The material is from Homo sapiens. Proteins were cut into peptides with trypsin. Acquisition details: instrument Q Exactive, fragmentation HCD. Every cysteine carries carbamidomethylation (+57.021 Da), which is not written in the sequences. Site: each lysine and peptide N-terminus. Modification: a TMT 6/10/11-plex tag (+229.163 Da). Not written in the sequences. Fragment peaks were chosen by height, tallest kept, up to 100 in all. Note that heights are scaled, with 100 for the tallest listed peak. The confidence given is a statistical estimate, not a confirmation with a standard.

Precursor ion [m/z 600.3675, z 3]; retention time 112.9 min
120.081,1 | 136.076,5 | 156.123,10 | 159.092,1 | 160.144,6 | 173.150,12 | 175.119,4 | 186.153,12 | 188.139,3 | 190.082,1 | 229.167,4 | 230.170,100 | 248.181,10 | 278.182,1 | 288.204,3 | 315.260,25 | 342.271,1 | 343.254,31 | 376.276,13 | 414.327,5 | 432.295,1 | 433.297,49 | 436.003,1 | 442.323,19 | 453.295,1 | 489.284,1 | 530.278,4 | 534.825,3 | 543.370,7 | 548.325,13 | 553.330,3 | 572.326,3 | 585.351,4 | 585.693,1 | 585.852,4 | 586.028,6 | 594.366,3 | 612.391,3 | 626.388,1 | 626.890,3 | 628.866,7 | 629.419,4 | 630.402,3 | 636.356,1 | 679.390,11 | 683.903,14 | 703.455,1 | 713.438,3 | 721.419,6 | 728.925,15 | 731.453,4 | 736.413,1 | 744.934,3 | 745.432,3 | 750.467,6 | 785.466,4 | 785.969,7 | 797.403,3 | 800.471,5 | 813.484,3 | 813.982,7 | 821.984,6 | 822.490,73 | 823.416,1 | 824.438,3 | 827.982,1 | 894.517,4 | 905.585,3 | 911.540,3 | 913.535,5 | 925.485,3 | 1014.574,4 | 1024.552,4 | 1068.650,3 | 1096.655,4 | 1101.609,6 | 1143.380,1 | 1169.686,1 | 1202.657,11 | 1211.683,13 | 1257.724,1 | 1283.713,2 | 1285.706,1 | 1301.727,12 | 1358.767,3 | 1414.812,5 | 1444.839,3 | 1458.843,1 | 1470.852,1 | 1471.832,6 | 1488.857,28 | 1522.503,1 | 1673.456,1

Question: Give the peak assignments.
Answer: 376.276 (y1 +K), 433.297 (y2 +G), 548.325 (y3 +D), 905.585 (y4 +K), 453.295 (y4++), 1068.650 (y5 +Y), 534.825 (y5++), 1169.686 (y6 +T), 585.351 (y6++), 628.866 (y7++ +S), 679.390 (y8++ +T), 728.925 (y9++ +V), 343.254 (b1 +I), 442.323 (b2 +V), 543.370 (b3 +T), 630.402 (b4 +S), 731.453 (b5 +T), 894.517 (b6 +Y), 626.388 (b7++ +K), 683.903 (b8++ +D), 612.391 (b4-H2O), 713.438 (b5-H2O), 315.260 (a1), 414.327 (a2), 703.455 (a5), 594.366 (precursor-H2O+++), 636.356 (YKD internal), 136.076 (Y immonium), 230.170 (whole tag), 585.852 (y6++ isotope)

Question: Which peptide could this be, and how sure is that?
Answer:
1) IVTSTYKDGK, 99%

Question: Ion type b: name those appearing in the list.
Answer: b1, b2, b3, b4, b5, b6, b7 and b8.